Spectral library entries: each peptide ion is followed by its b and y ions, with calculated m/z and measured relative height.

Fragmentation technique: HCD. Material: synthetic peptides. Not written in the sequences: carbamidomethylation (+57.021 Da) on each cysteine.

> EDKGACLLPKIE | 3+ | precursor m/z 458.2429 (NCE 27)
148.060 | 50 <y1>
243.650 | 80 <y4 2+>
261.145 | 50 <y2>
300.192 | 20 <y5 2+>
331.134 | 30 <b6 2+>
387.676 | 30 <b7 2+>
389.239 | 70 <y3>
486.292 | 999 <y4>
501.230 | 20 <b5>
564.826 | 10 <y10 2+>
599.376 | 130 <y5>
613.334 | 20 <b11 2+>
622.339 | 10 <y11 2+>
661.261 | 180 <b6>
712.460 | 40 <y6>
774.345 | 230 <b7>
887.429 | 10 <b8>

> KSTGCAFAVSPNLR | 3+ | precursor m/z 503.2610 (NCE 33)
175.119 | 80 <y1>
250.153 | 260 <y4 2+>
267.621 | 30 <b5 2+>
288.203 | 40 <y2>
293.669 | 90 <y5 2+>
303.139 | 30 <b6 2+>
374.203 | 20 <b4>
376.673 | 30 <b7 2+>
402.246 | 100 <y3>
412.192 | 20 <b8 2+>
499.299 | 749 <y4>
534.234 | 120 <b5>
586.331 | 999 <y5>
605.271 | 490 <b6>
685.399 | 549 <y6>
752.340 | 260 <b7>
756.436 | 370 <y7>
823.377 | 380 <b8>
903.505 | 40 <y8>
922.445 | 60 <b9>

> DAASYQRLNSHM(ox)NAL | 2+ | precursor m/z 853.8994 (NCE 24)
187.071 | 20 <b2>
258.108 | 20 <b3>
345.140 | 30 <b4>
464.217 | 110 <y4>
600.301 | 20 <y10 2+>
601.276 | 100 <y5>
622.294 | 90 <b11 2+>
681.833 | 40 <y11 2+>
688.308 | 100 <y6>
695.812 | 330 <b12 2+>
725.349 | 110 <y12 2+>
752.833 | 370 <b13 2+>
760.867 | 80 <y13 2+>
788.352 | 999 <b14 2+>
792.363 | 50 <b7>
796.386 | 250 <y14 2+>
802.351 | 70 <y7>
905.448 | 80 <b8>
1019.490 | 110 <b9>
1071.536 | 30 <y9>
1106.522 | 100 <b10>
1199.595 | 40 <y10>
1243.581 | 200 <b11>
1362.658 | 20 <y11>
1449.690 | 20 <y12>

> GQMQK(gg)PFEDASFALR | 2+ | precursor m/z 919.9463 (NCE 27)
175.119 | 20 <y1>
186.087 | 80 <b2>
317.128 | 40 <b3>
359.240 | 20 <y3>
445.186 | 50 <b4>
506.309 | 20 <y4>
593.341 | 20 <y5>
664.378 | 60 <y6>
687.324 | 220 <b5>
697.857 | 90 <y11 2+>
761.886 | 40 <y12 2+>
779.405 | 50 <y7>
827.406 | 80 <y13 2+>
891.436 | 30 <y14 2+>
908.447 | 30 <y8>
1055.516 | 40 <y9>
1060.488 | 10 <b8>
1152.568 | 999 <y10>
1394.706 | 100 <y11>
1522.765 | 20 <y12>
1653.805 | 10 <y13>

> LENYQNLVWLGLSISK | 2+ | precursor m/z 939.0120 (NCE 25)
147.113 | 30 <y1>
234.145 | 140 <y2>
243.134 | 120 <b2>
347.229 | 60 <y3>
357.177 | 190 <b3>
434.261 | 260 <y4>
520.240 | 120 <b4>
547.345 | 60 <y5>
604.366 | 509 <y6>
648.299 | 100 <b5>
679.396 | 20 <y12 2+>
717.451 | 310 <y7>
760.927 | 20 <y13 2+>
762.342 | 80 <b6>
817.949 | 110 <y14 2+>
875.426 | 150 <b7>
903.530 | 999 <y8>
974.494 | 180 <b8>
1002.598 | 659 <y9>
1115.682 | 230 <y10>
1160.573 | 90 <b9>
1229.725 | 450 <y11>
1273.658 | 100 <b10>
1330.679 | 40 <b11>
1357.784 | 320 <y12>
1443.763 | 30 <b12>
1520.847 | 120 <y13>
1530.795 | 20 <b13>
1634.890 | 80 <y14>

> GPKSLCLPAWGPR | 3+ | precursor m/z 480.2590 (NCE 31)
155.081 | 20 <b2>
175.119 | 40 <y1>
272.172 | 30 <y2>
283.176 | 50 <b3>
322.165 | 80 <b6 2+>
329.193 | 140 <y3>
342.185 | 340 <y6 2+>
370.208 | 20 <b4>
378.707 | 10 <b7 2+>
483.293 | 90 <b5>
515.273 | 380 <y4>
535.284 | 10 <y9 2+>
586.310 | 280 <y5>
643.323 | 380 <b6>
683.362 | 999 <y6>
756.407 | 200 <b7>
796.446 | 30 <y7>
924.497 | 30 <b9>

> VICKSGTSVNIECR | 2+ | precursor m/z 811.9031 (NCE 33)
175.119 | 60 <y1>
213.160 | 120 <b2>
335.150 | 150 <y2>
373.190 | 170 <b3>
464.192 | 80 <y3>
501.285 | 20 <b4>
577.276 | 60 <y4>
588.317 | 60 <b5>
625.812 | 140 <y11 2+>
645.339 | 20 <b6>
691.319 | 130 <y5>
705.827 | 410 <y12 2+>
746.387 | 20 <b7>
762.369 | 100 <y13 2+>
790.388 | 90 <y6>
877.420 | 190 <y7>
978.467 | 100 <y8>
1035.489 | 420 <y9>
1046.530 | 20 <b10>
1122.521 | 999 <y10>
1250.616 | 210 <y11>
1410.646 | 200 <y12>

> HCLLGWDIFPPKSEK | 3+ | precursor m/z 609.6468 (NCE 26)
147.113 | 44 <y1>
298.097 | 88 <b2>
343.198 | 318 <y6 2+>
363.187 | 22 <y3>
384.187 | 66 <b6 2+>
411.181 | 44 <b3>
416.732 | 165 <y7 2+>
441.700 | 66 <b7 2+>
473.274 | 55 <y8 2+>
498.242 | 44 <b8 2+>
524.265 | 121 <b4>
530.787 | 44 <y9 2+>
581.286 | 110 <b5>
588.335 | 154 <y5>
652.338 | 33 <y11 2+>
685.388 | 999 <y6>
708.880 | 33 <y12 2+>
765.422 | 66 <y13 2+>
767.366 | 55 <b6>
832.456 | 362 <y7>
840.914 | 44 <b14 2+>
845.437 | 77 <y14 2+>
882.393 | 626 <b7>
945.540 | 55 <y8>
995.477 | 362 <b8>
1060.567 | 44 <y9>
1142.545 | 88 <b9>

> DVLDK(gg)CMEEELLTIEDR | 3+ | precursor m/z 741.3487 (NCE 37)
175.119 | 350 <y1>
215.103 | 370 <b2>
290.146 | 270 <y2>
328.187 | 40 <b3>
419.188 | 240 <y3>
443.214 | 30 <b4>
532.273 | 350 <y4>
617.758 | 10 <b9 2+>
633.320 | 999 <y5>
685.352 | 50 <b5>
746.404 | 709 <y6>
845.382 | 20 <b6>
859.488 | 270 <y7>
976.423 | 30 <b7>
988.531 | 150 <y8>
1105.465 | 30 <b8>
1117.573 | 150 <y9>
1234.508 | 20 <b9>
1246.616 | 80 <y10>
1363.550 | 40 <b10>
1377.657 | 70 <y11>
1537.687 | 50 <y12>

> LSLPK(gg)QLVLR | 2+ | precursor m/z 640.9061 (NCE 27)
175.119 | 20 <y1>
201.123 | 50 <b2>
288.203 | 30 <y2>
387.271 | 20 <y3>
484.306 | 999 <y7 2+>
500.355 | 20 <y4>
540.848 | 410 <y8 2+>
584.364 | 60 <y9 2+>
628.414 | 40 <y5>
870.552 | 30 <y6>
967.605 | 390 <y7>
1080.689 | 30 <y8>

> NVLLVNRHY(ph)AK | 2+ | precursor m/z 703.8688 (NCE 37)
147.113 | 140 <y1>
214.119 | 999 <b2>
218.150 | 160 <y2>
327.203 | 569 <b3>
440.287 | 110 <b4>
461.180 | 230 <y3>
473.783 | 140 <b8 2+>
540.771 | 180 <y8 2+>
595.298 | 110 <b9 2+>
597.313 | 320 <y9 2+>
598.238 | 120 <y4>
809.499 | 140 <b7>
868.383 | 310 <y6>
967.451 | 599 <y7>
1080.535 | 599 <y8>
1193.619 | 480 <y9>

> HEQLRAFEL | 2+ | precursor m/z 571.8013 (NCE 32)
132.102 | 140 <y1>
267.109 | 420 <b2>
332.680 | 40 <b5 2+>
368.198 | 50 <b6 2+>
395.167 | 60 <b3>
441.733 | 160 <b7 2+>
506.254 | 280 <b8 2+>
635.351 | 120 <y5>
735.390 | 40 <b6>
748.435 | 130 <y6>
876.494 | 769 <y7>
882.458 | 70 <b7>
1005.536 | 999 <y8>
1011.501 | 90 <b8>

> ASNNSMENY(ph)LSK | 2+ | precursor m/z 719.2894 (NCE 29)
147.113 | 290 <y1>
159.076 | 140 <b2>
234.145 | 410 <y2>
273.119 | 60 <b3>
347.229 | 230 <y3>
387.162 | 110 <b4>
474.194 | 130 <b5>
590.259 | 180 <y4>
640.255 | 140 <y10 2+>
704.302 | 529 <y5>
833.344 | 569 <y6>
964.385 | 969 <y7>
1051.417 | 999 <y8>
1165.459 | 410 <y9>
1279.502 | 100 <y10>

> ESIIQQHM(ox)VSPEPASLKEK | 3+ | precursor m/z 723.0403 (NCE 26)
147.113 | 40 <y1>
217.082 | 130 <b2>
276.155 | 30 <y2>
330.166 | 190 <b3>
386.732 | 380 <y7 2+>
404.250 | 50 <y3>
443.250 | 60 <b4>
492.234 | 40 <b8 2+>
499.779 | 480 <y9 2+>
517.334 | 20 <y4>
541.769 | 80 <b9 2+>
543.295 | 170 <y10 2+>
585.285 | 150 <b10 2+>
592.830 | 10 <y11 2+>
604.366 | 90 <y5>
633.811 | 20 <b11 2+>
666.347 | 30 <y12 2+>
675.404 | 60 <y6>
698.332 | 50 <b12 2+>
734.877 | 170 <y13 2+>
772.456 | 969 <y7>
798.906 | 110 <y14 2+>
836.426 | 40 <b7>
862.935 | 380 <y15 2+>
901.499 | 70 <y8>
919.477 | 519 <y16 2+>
976.019 | 210 <y17 2+>
983.461 | 30 <b8>
998.552 | 999 <y9>
1019.536 | 50 <y18 2+>
1082.530 | 90 <b9>
1085.584 | 210 <y10>
1169.562 | 150 <b10>
1184.652 | 40 <y11>
1331.688 | 20 <y12>
1395.657 | 40 <b12>